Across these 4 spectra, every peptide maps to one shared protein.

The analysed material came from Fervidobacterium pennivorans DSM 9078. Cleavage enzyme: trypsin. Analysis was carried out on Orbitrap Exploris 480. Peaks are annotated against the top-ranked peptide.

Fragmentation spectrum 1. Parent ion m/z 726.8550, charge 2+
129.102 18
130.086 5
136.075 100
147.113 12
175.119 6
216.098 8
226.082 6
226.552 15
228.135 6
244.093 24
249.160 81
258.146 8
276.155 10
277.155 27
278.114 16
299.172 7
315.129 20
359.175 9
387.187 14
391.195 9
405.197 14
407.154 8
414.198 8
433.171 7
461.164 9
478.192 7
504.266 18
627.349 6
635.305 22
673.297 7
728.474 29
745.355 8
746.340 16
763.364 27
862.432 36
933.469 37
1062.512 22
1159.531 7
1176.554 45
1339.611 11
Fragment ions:
147.113  y(1)
276.155  y(2)
405.197  y(3)
504.266  y(4)
635.305  y(5)
763.364  y(6)
862.432  y(7)
933.469  y(8)
1062.512  y(9)
1176.554  y(10)
1339.611  y(11)
277.155  b(2)
391.195  b(3)
129.102  y(1)-18
130.086  y(1)-17
258.146  y(2)-18
387.187  y(3)-18
745.355  y(6)-18
746.340  y(6)-17
249.160  a(2)
216.098  int. NE-28
226.082  int. NE-18
228.135  int. VQ
244.093  int. NE
278.114  int. YN
299.172  int. AVQ
315.129  int. NEA
359.175  int. VQM
407.154  int. YNE
414.198  int. NEAV
478.192  int. YNEA
136.075  imm. Y
Peptide matches:
1. IYNEAVQMVEEK | confident

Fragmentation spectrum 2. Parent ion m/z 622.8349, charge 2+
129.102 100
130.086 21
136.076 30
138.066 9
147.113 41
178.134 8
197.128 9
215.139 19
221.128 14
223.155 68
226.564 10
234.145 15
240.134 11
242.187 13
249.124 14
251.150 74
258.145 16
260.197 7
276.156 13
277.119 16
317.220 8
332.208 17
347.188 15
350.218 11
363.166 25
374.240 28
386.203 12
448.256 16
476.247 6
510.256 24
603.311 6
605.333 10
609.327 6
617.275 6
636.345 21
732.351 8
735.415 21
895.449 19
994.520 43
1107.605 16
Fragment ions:
147.113  y(1)
276.156  y(2)
510.256  y(4)
609.327  y(5)
895.449  y(8)
994.520  y(9)
1107.605  y(10)
251.150  b(2)
350.218  b(3)
636.345  b(6)
735.415  b(7)
129.102  y(1)-18
130.086  y(1)-17
258.145  y(2)-18
332.208  b(3)-18
223.155  a(2)
386.203  int. VTNA
136.076  imm. Y
Peptide matches:
1. HLVTNAVYAEK | confident

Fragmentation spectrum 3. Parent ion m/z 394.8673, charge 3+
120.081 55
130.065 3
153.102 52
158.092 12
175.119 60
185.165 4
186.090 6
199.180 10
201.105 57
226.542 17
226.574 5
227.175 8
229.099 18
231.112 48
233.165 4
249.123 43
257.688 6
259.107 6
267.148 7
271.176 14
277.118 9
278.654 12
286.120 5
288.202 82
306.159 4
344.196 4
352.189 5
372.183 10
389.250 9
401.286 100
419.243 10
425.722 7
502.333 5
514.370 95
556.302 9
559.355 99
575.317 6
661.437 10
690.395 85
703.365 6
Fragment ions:
175.119  y(1)
306.159  y(2)
419.243  y(3)
556.302  y(4)
278.654  y(4)^2+
703.365  y(5)
352.189  y(5)^2+
425.722  y(6)^2+
158.092  a(2)
120.081  imm. F
Peptide matches:
1. NAFFFHLMR | confident

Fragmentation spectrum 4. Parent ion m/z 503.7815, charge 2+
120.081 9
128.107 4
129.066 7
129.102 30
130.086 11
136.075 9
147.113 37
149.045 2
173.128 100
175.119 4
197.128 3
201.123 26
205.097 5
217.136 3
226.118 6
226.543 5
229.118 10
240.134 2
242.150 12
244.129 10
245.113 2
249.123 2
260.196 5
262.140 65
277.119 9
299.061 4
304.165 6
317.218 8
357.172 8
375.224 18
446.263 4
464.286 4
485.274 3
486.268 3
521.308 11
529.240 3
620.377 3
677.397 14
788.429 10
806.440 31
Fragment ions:
147.113  y(1)
260.196  y(2)
317.218  y(3)
464.286  y(4)
521.308  y(5)
620.377  y(6)
677.397  y(7)
806.440  y(8)
201.123  b(2)
129.102  y(1)-18
130.086  y(1)-17
788.429  y(8)-18
173.128  a(2)
205.097  int. GF
304.165  int. VGF
120.081  imm. F
Peptide matches:
1. SIEGVGFGLK | confident

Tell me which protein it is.
Single-stranded-DNA-specific exonuclease RecJ (Ferpe_0661, H9UB96).

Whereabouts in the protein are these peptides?
IYNEAVQMVEEK (327-338), SIEGVGFGLK (512-521), NAFFFHLMR (624-632), HLVTNAVYAEK (674-684).

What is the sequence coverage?
Coverage 4% (42/986 residues).